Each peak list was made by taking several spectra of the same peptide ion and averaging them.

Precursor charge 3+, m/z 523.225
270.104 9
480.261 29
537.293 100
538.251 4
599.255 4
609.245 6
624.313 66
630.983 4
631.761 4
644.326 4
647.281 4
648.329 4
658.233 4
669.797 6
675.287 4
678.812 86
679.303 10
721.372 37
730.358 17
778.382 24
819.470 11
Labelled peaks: b(3)-H2O+ = 270.104 | y(4)+ = 480.261 | y(5)+ = 537.293 | y(6)+ = 624.313 | b(7)-NH3+ = 658.233 | y(7)+ = 721.372 | y(8)+ = 778.382
Match: ASESENGDGPSGGFTR
Conf.: 0.90
Elemental formula: C62H94N20O28
Matched intensity: 61%

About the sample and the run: In terms of species, the sample is from Zea mays. Precursor fragmentation: CID.